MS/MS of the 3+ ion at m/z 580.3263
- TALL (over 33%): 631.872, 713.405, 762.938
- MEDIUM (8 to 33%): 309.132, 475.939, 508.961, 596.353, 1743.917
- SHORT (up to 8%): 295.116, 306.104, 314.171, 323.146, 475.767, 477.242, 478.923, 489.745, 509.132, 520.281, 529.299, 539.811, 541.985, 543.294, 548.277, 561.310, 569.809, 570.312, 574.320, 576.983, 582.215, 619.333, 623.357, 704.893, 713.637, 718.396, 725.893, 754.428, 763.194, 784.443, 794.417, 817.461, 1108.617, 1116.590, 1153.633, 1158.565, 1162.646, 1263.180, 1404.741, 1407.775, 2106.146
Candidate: DVVYALKRQGRTLYG
Confidence: 0.99
Formula: C78H127N23O22; Theoretical neutral mass: 1737.9526 Da; Error: +2.6 ppm; Cleavages seen: 8 of 14; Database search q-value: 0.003; Residues whose order the peaks leave open: Q9-G15
Peak assignments:
- 713.405: y12^2
- 762.938: y13^2
- 631.872: y11^2
- 508.961: y13^3
- 475.939: y12^3
- 596.353: y10^2
- 541.985: y14^3
- 475.767: y8^2
- 539.811: y9^2
- 574.320: precursor-H2O^3
- 314.171: b3
- 754.428: y13-NH3^2
- 548.277: b5
- 704.893: y12-NH3^2
- 623.357: y11-NH3^2
- 520.281: a5
- 794.417: y7

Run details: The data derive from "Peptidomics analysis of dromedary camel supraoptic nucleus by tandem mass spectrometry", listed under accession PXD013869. Taxonomy: Camelus dromedarius. Prep note: protease digestion skipped. These spectra were measured on impact HD.